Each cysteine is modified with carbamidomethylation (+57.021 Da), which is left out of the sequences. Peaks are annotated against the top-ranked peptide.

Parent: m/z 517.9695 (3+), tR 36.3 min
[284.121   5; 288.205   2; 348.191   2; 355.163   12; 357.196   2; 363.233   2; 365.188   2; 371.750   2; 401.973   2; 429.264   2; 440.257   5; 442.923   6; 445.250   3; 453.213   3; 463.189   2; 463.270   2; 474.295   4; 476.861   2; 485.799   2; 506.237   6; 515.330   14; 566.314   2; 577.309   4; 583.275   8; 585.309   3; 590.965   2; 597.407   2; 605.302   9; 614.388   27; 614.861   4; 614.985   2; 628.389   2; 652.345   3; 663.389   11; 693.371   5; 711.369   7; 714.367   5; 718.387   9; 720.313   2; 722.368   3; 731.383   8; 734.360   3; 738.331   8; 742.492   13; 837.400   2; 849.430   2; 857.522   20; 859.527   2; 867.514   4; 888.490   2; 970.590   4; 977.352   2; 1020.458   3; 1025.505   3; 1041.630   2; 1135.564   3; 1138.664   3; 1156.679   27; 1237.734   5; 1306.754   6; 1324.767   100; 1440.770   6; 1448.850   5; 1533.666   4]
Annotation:
ion	m/z
y2	288.205
int(PADA)	355.163
y6-NH3++	363.233
y6++	371.750
y7++	429.264
y8++	485.799
y4	515.330
int(PADAID)	583.275
y5	614.388
y6	742.492
y7	857.522
y8	970.590
y9	1041.630
y10-H2O	1138.664
y10	1156.679
y12-H2O	1306.754
y12	1324.767
Rank 1: NIPADAIDKVQVLR
How sure: 0.99
Competing matches: none in contention
Precursor error: +5.6 ppm
Matched intensity: 57%
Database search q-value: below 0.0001
Order taken from the database: N1-I2, P3-A4, Q11-V12, L13-R14
Likely interfering peptide: YRADVLVEDFAEK [z=3] - b4 506.237, b5 605.302, b6 718.387, y6 738.331, y7 837.400

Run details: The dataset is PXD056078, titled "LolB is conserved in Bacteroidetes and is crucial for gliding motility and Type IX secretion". In terms of species, the sample is from Flavobacterium johnsoniae. Protease for the digest: trypsin. Spectra from timsTOF Pro.